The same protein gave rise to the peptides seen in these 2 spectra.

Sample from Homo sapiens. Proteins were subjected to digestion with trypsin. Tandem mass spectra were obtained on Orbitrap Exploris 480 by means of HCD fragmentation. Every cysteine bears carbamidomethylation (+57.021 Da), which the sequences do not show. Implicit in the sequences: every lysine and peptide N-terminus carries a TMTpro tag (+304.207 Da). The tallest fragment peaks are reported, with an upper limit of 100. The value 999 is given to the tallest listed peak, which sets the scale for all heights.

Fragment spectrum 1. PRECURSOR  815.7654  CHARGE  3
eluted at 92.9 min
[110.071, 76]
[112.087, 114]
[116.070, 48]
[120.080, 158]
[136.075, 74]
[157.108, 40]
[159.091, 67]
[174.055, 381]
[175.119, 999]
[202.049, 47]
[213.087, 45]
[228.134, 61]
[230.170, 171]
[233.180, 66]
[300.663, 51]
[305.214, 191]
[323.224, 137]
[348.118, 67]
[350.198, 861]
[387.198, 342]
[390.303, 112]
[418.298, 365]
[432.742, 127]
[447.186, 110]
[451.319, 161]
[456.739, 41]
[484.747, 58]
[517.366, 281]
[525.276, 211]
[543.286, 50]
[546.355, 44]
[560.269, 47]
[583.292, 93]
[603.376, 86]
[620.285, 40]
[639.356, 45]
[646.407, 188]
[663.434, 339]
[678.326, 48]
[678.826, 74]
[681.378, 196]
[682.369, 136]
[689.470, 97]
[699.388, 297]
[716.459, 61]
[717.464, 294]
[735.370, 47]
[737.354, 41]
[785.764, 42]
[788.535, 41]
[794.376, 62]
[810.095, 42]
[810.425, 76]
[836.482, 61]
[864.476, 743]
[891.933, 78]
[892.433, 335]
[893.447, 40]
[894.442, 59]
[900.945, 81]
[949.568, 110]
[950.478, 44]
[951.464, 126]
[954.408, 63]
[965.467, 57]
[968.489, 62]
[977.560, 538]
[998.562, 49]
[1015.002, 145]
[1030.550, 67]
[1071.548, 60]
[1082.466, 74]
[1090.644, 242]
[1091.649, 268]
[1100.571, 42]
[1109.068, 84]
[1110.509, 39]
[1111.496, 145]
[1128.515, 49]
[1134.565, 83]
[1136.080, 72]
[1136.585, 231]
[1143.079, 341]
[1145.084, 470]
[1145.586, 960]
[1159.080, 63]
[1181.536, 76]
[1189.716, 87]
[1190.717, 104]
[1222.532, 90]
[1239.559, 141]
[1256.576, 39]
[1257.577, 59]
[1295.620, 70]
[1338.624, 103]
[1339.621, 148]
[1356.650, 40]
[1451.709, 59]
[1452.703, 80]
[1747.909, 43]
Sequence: LVEW(+31.99)IIVQCGPDVGRPDR (0.90)
Annotated peaks: [(175.119, "y1"), (387.198, "y3"), (300.663, "y5++"), (699.388, "y6"), (350.198, "y6++"), (968.489, "y9"), (484.747, "y9++"), (1128.515, "y10"), (1256.576, "y11"), (678.326, "y12++"), (418.298, "b1"), (517.366, "b2"), (646.407, "b3"), (864.476, "b4"), (977.560, "b5"), (1090.644, "b6"), (1189.716, "b7"), (1136.080, "b17++"), (157.108, "y1-H2O"), (583.292, "y5-NH3"), (681.378, "y6-H2O"), (894.442, "y8-NH3"), (950.478, "y9-H2O"), (951.464, "y9-NH3"), (1110.509, "y10-H2O"), (1111.496, "y10-NH3"), (1239.559, "y11-NH3"), (620.285, "y11-NH3++"), (1338.624, "y12-NH3"), (1451.709, "y13-NH3"), (891.933, "y15-NH3++"), (390.303, "a1"), (836.482, "a4"), (949.568, "a5"), (810.095, "prec-NH3+++"), (213.087, "int. PD"), (228.134, "int. VQ"), (348.118, "int. EW(+31.99)"), (447.186, "int. VEW(+31.99)"), (525.276, "int. PDVGR"), (560.269, "int. VEW(+31.99)I"), (112.087, "imm. R-NH3"), (159.091, "imm. W"), (305.214, "cleaved tag"), (678.826, "y12++ iso1"), (810.425, "prec-NH3+++ iso1"), (1091.649, "b6 iso1"), (1190.717, "b7 iso1"), (1257.577, "y11 iso1"), (1339.621, "y12-NH3 iso1"), (1452.703, "y13-NH3 iso1")]

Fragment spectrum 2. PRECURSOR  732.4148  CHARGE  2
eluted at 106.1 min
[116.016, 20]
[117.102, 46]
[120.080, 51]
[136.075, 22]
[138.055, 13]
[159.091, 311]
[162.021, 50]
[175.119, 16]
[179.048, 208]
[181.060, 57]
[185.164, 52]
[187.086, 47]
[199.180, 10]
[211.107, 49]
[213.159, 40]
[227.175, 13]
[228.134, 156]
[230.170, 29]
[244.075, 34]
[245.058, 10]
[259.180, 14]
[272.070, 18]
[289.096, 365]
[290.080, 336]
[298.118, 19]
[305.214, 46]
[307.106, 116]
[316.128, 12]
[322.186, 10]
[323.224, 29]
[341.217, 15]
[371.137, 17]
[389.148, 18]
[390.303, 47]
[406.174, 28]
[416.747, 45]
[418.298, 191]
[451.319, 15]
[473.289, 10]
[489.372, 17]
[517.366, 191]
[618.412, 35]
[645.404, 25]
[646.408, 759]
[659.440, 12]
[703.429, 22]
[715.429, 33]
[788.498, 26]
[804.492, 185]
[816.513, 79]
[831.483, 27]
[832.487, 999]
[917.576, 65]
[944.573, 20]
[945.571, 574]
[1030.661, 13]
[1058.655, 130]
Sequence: LVEWIIVQC (0.99)
Annotated peaks: [(179.048, "y1"), (307.106, "y2"), (406.174, "y3"), (418.298, "b1"), (517.366, "b2"), (646.408, "b3"), (832.487, "b4"), (945.571, "b5"), (1058.655, "b6"), (289.096, "y2-H2O"), (290.080, "y2-NH3"), (389.148, "y3-NH3"), (390.303, "a1"), (489.372, "a2"), (618.412, "a3"), (804.492, "a4"), (917.576, "a5"), (1030.661, "a6"), (185.164, "int. IV-CO"), (199.180, "int. II-CO"), (213.159, "int. IV"), (227.175, "int. II"), (228.134, "int. VQ"), (298.118, "int. EW-H2O"), (316.128, "int. EW"), (341.217, "int. IVQ"), (159.091, "imm. W"), (305.214, "cleaved tag")]

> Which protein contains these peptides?
Transgelin (TAGLN, Q01995).

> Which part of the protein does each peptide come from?
LVEWIIVQC (30-38), LVEWIIVQCGPDVGRPDR (30-47).

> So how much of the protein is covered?
They account for 18 of the protein's 201 residues (9%).